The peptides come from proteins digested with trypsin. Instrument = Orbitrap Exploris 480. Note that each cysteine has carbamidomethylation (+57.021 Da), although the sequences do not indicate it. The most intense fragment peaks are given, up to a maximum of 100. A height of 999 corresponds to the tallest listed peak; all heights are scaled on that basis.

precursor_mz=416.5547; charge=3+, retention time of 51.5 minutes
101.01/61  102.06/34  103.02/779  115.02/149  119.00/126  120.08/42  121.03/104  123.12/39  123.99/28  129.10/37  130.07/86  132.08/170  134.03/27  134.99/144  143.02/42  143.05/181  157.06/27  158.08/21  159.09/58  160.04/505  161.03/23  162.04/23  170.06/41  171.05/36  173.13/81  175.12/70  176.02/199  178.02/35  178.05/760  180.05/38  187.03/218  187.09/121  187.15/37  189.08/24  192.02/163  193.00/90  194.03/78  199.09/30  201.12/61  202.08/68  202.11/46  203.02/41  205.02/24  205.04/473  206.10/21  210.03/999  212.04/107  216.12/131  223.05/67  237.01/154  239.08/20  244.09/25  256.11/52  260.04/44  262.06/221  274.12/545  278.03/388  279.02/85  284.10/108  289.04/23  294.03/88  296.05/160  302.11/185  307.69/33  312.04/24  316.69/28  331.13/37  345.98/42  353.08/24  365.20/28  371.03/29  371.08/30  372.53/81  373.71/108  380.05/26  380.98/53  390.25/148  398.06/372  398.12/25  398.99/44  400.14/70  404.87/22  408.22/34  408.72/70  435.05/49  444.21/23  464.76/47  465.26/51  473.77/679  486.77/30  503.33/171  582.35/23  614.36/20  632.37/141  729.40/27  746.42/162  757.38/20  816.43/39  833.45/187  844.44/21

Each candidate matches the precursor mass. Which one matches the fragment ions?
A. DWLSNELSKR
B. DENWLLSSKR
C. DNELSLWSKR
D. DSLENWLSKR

Answer: A
Counting the matched b and y ions gives 10 for A, 2 for B, 2 for C and 3 for D.

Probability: 99%
Peak assignments: [(175.12, "y1"), (390.25, "y3"), (503.33, "y4"), (632.37, "y5"), (316.69, "y5^2"), (746.42, "y6"), (373.71, "y6^2"), (833.45, "y7"), (473.77, "y8^2"), (302.11, "b2"), (614.36, "y5-H2O"), (307.69, "y5-H2O^2"), (729.40, "y6-NH3"), (365.20, "y6-NH3^2"), (816.43, "y7-NH3"), (408.22, "y7-H2O^2"), (408.72, "y7-NH3^2"), (464.76, "y8-H2O^2"), (284.10, "b2-H2O"), (274.12, "a2"), (331.13, "int SNE"), (444.21, "int LSNE"), (102.06, "imm E"), (159.09, "imm W"), (465.26, "y8-H2O^2 isotope")]